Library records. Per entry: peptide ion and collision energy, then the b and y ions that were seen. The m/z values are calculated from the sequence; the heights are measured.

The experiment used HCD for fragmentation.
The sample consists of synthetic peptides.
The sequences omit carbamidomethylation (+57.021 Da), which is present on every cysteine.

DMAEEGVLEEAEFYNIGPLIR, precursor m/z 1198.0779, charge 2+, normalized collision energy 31
175.119 406 y1
247.075 254 b2
288.203 128 y2
318.112 225 b3
447.154 231 b4
498.340 477 y4
555.361 999 y5
633.218 290 b6
668.445 220 y6
732.287 250 b7
782.488 344 y7
945.552 563 y8
1039.526 134 y18^2
1092.620 402 y9
1221.663 615 y10
1292.700 660 y11
1421.742 534 y12
1550.785 511 y13
1663.869 793 y14

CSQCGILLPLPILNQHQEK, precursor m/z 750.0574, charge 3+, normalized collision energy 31
147.113 72 y1
248.070 74 b2
376.129 134 b3
404.214 25 y3
448.733 28 y7^2
505.275 19 y8^2
536.159 33 b4
541.273 160 y4
553.801 776 y9^2
593.181 36 b5
610.343 39 y10^2
658.870 284 y11^2
669.331 93 y5
706.265 270 b6
715.412 127 y12^2
783.374 194 y6
819.349 296 b7
896.458 285 y7
932.433 180 b8
1009.543 75 y8
1106.595 999 y9
1219.679 72 y10
1316.732 469 y11

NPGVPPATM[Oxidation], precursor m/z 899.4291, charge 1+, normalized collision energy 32
166.053 13 y1
212.103 114 b2
267.101 23 y2
269.124 107 b3
368.193 57 b4
435.191 81 y4
532.244 999 y5
785.386 28 y8

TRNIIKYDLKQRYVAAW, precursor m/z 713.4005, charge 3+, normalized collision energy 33
205.097 999 y1
258.156 59 b2
276.134 424 y2
347.171 28 y3
372.199 77 b3
445.266 143 b7^2
485.283 234 b4
502.780 261 b8^2
511.283 55 y8^2
559.322 72 b9^2
567.825 112 y9^2
598.367 720 b5
623.369 70 b10^2
726.462 280 b6
846.981 156 b13^2
889.525 65 b7
893.463 359 y7
896.515 236 b14^2
932.034 649 b15^2
967.552 569 b16^2
1004.552 563 b8
1021.558 210 y8
1117.636 44 b9
1134.642 168 y9
1249.669 134 y10
1412.732 44 y11

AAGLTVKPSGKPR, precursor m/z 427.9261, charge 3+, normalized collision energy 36
143.081 165 b2
175.119 19 y1
200.103 90 b3
272.664 5 y5^2
313.187 6 b4
321.190 80 y6^2
385.238 128 y7^2
400.267 8 y3
434.772 13 y8^2
457.288 32 y4
485.296 70 y9^2
541.838 12 y10^2
544.320 78 y5
570.348 66 y11^2
605.867 29 y12^2
641.373 999 y6
769.468 191 y7
868.536 60 y8
969.584 33 y9

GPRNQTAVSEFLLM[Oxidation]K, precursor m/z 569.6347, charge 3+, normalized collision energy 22
147.113 84 y1
155.081 5 b2
277.146 16 b5^2
294.148 124 y2
327.670 143 b6^2
334.196 39 y5^2
363.188 589 b7^2
398.717 228 y6^2
407.232 176 y3
412.722 509 b8^2
425.226 14 b4
442.233 253 y7^2
456.238 141 b9^2
491.768 201 y8^2
520.316 184 y4
520.760 155 b10^2
527.286 25 y9^2
553.284 58 b5
577.810 12 y10^2
594.294 133 b11^2
641.839 32 y11^2
650.836 82 b12^2
654.332 216 b6
667.385 447 y5
707.378 56 b13^2
725.369 543 b7
780.896 43 b14^2
796.427 298 y6
824.437 248 b8
825.438 69 y14^2
883.459 999 y7
911.469 34 b9
982.528 377 y8
1040.512 15 b10
1053.565 118 y9

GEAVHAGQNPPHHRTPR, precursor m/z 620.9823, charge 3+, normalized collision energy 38
187.071 505 b2
258.108 448 b3
272.172 54 y2
373.219 38 y3
499.276 234 y8^2
648.837 610 y11^2
684.356 999 y12^2
744.864 72 b14^2
752.885 582 y13^2
802.419 79 y14^2

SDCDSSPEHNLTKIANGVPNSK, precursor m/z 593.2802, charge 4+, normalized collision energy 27
147.113 190 y1
203.066 480 b2
363.097 144 b3
445.241 358 y4
498.279 134 y14^3
573.644 333 y16^3
601.330 108 y6
602.655 282 y17^3
631.666 323 y18^3
670.008 604 y19^3
678.386 73 y13^2
715.373 199 y7
723.352 999 y20^3
746.915 93 y14^2
761.694 108 y21^3
786.410 135 y8
859.963 213 y16^2
899.495 95 y9
903.479 70 y17^2
946.995 137 y18^2

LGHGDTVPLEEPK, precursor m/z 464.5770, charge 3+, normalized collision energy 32
147.113 168 y1
171.113 28 b2
187.108 30 y3^2
244.166 711 y2
308.171 102 y5^2
308.172 102 b3
356.697 712 y6^2
365.193 34 b4
373.208 33 y3
480.220 98 b5
502.251 242 y4
581.268 533 b6
615.335 345 y5
680.336 172 b7
712.388 999 y6